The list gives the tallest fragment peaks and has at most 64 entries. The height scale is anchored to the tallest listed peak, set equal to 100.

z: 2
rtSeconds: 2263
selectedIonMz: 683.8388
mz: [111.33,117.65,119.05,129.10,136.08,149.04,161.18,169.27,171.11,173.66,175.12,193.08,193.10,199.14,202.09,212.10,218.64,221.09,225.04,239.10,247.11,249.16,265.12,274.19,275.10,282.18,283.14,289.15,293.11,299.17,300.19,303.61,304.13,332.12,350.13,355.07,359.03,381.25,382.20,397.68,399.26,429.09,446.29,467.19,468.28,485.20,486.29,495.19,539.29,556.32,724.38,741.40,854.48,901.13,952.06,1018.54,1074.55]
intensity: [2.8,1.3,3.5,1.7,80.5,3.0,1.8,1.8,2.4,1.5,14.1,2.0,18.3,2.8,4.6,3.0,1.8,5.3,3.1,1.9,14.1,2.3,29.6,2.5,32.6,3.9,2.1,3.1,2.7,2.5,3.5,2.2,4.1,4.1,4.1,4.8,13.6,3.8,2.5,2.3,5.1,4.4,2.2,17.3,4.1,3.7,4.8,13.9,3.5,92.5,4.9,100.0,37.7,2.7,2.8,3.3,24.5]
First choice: EYGYLGQPNAVR, probability 0.99
Theoretical neutral mass: 1365.6677 Da | Error: -3.4 ppm | Cleavages seen: 7 of 11 | Protein match: Homeobox protein Hox-A1 (HOXA1, P49639) | Position in protein: 222-233 | Order not shown by the fragments: E1-Y2, G6-Q7, P8-A10
Peak labels: 136.08 is immonium Y | 171.11 is int(LG) | 175.12 is y1+ | 193.10 is int(YG-CO) | 212.10 is int(PN) | 221.09 is int(YG) | 265.12 is a2+ | 274.19 is y2+ | 275.10 is b2-H2O+ | 283.14 is int(GQP) | 293.11 is b2+ | 299.17 is int(LGQ) | 332.12 is b3-H2O+ | 350.13 is b3+ | 495.19 is b4-H2O+ | 539.29 is y5-NH3+ | 556.32 is y5+ | 724.38 is y7-NH3+ | 741.40 is y7+ | 854.48 is y8+ | 1074.55 is y10+

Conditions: Sample from Homo sapiens. Fragmented by HCD.